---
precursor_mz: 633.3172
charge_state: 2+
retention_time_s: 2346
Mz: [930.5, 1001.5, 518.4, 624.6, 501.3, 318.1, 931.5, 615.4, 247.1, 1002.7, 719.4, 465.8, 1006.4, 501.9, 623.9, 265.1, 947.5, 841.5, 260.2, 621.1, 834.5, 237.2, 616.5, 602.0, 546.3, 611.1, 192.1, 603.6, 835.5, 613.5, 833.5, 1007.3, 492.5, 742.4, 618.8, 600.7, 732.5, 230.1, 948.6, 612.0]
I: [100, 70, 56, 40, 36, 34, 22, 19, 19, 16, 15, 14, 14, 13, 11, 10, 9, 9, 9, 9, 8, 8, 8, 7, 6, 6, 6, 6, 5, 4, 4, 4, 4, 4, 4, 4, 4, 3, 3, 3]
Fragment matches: 237.2 (a_2) | 247.1 (b_2-H2O) | 260.2 (y_2) | 265.1 (b_2) | 318.1 (b_3-H2O) | 465.8 (y_8++) | 492.5 (y_9-H2O++) | 501.3 (y_9++) | 624.6 (precursor-H2O++) | 732.5 (y_6) | 833.5 (y_7) | 930.5 (y_8) | 931.5 (y_8 isotope) | 1001.5 (y_9) | 1002.7 (y_9 isotope) | 1006.4 (b_9) | 1007.3 (b_9 isotope)
Sequence: YTAPTEEVDLK
Confidence: confident, 99%
Modified residues: none
Error: +0.9 ppm
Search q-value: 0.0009
Precursor neutral mass: 1264.620 Da
Order taken from the database: Y1-T2, E6-D9, L10-K11

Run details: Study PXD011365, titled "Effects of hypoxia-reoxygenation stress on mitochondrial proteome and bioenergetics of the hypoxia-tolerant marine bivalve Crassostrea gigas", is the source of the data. Species: Magallana gigas. Conditions of this sample: material: gill mitochondria. Enzyme used for proteolysis: trypsin. Fragmentation type: CID. Fragments were measured at unit resolution, so match them within 0.5 m/z.